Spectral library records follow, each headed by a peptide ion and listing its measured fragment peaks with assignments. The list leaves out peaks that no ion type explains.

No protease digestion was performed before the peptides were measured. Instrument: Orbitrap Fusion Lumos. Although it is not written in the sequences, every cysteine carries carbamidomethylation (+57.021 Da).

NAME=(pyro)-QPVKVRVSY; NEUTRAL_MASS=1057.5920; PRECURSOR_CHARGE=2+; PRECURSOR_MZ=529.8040
#mz | Abund | Annotation
136.075 | 1.3 | immonium Y
181.097 | 1.3 | a2+
182.081 | 1.9 | y1+
209.092 | 2.0 | b2+
269.112 | 2.2 | y2+
524.281 | 8.5 | y4+
535.322 | 3.2 | b5+
623.349 | 11.3 | y5+
691.423 | 4.9 | b6+
734.418 | 1.7 | y6-NH3+
751.444 | 10.9 | y6+
762.497 | 3.5 | a7+
790.490 | 3.1 | b7+
850.512 | 6.5 | y7+
859.515 | 1.9 | b8-H2O+
877.523 | 6.5 | b8+
1058.596 | 100.0 | p+
END
Assignment confidence: 0.99

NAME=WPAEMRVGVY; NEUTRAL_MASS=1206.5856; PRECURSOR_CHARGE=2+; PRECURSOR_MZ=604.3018
#mz | Abund | Annotation
136.075 | 6.9 | immonium Y
159.091 | 14.4 | immonium W
182.081 | 4.7 | y1+
256.143 | 2.4 | a2+
355.176 | 1.5 | b3+
593.340 | 1.5 | y5+
724.379 | 9.1 | y6+
853.420 | 22.5 | y7+
910.420 | 1.9 | b8-NH3+
924.457 | 32.5 | y8+
1009.491 | 3.7 | b9-NH3+
1021.510 | 100.0 | y9+
1207.589 | 16.1 | p+
END
Assignment confidence: 0.99

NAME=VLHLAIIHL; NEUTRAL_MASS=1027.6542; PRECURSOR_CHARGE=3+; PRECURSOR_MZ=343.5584
#mz | Abund | Annotation
110.071 | 100.0 | immonium H
157.132 | 3.0 | LA-CO internal
185.128 | 6.5 | LA internal
185.164 | 2.5 | a2+
251.149 | 93.1 | y2-H2O+
269.160 | 79.2 | y2+
298.210 | 9.8 | LAI internal
322.186 | 5.8 | HLA internal
350.216 | 23.0 | b3+
364.232 | 16.1 | y3-H2O+
382.244 | 13.4 | y3+
435.269 | 36.9 | LHLA internal
463.301 | 3.6 | b4+
495.326 | 3.2 | y4+
566.361 | 15.0 | y5+
679.448 | 9.0 | y6+
816.504 | 32.7 | y7+
END
Assignment confidence: 0.99

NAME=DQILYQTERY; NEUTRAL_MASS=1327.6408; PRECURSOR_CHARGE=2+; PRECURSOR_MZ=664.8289
#mz | Abund | Annotation
136.075 | 6.4 | immonium Y
182.080 | 3.4 | y1+
216.097 | 3.5 | a2+
226.082 | 6.1 | b2-H2O+
227.066 | 7.7 | b2-NH3+
244.092 | 71.7 | b2+
338.181 | 4.6 | y2+
340.150 | 2.6 | b3-NH3+
357.175 | 29.1 | b3+
470.260 | 5.1 | b4+
568.272 | 9.9 | y4+
678.317 | 3.6 | y5-H2O+
696.329 | 32.1 | y5+
859.391 | 92.4 | y6+
972.475 | 100.0 | y7+
1085.560 | 45.4 | y8+
END
Assignment confidence: 0.99